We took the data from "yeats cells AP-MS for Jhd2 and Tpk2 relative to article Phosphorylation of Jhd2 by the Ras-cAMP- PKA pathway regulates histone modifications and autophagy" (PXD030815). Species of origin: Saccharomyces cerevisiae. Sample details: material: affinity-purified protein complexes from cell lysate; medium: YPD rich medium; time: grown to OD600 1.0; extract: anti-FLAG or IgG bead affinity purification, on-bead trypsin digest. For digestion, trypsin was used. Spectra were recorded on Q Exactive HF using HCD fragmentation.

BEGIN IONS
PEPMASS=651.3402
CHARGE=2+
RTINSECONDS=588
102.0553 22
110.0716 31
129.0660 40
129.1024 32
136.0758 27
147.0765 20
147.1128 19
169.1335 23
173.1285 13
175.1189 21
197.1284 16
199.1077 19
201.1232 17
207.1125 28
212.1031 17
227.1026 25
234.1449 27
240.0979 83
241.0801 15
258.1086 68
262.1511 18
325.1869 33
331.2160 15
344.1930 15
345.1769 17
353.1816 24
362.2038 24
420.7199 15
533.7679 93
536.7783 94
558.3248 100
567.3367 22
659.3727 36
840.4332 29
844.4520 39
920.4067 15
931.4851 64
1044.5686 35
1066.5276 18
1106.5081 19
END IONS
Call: EQLSGQTPVQSK (confident, 99%)
Molecular formula: C54H92N16O21
Calculated mass: 1300.6623 Da
Intensity explained: 58%
Backbone bonds with an ion: 8 of 11
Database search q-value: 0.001
Neutral mass: 1300.666 Da
Termini: one end was not made by the enzyme
Stretches of unproven order: E1-Q2, G5-Q6, P8-V9
Matched peaks: 558.3248 is y5 | 240.0979 is b2-H2O | 258.1086 is b2 | 931.4851 is y9 | 844.4520 is y8 | 659.3727 is y6 | 1044.5686 is y10 | 325.1869 is int PVQ | 129.1024 is y1-H2O | 234.1449 is y2 | 362.2038 is y3 | 353.1816 is b3-H2O | 169.1335 is int PV-CO | 102.0553 is a1 | 199.1077 is int TP | 147.1128 is y1 | 201.1232 is int LS | 345.1769 is y3-NH3 | 197.1284 is int PV | 241.0801 is b2-NH3 | 344.1930 is y3-H2O | 173.1285 is int LS-CO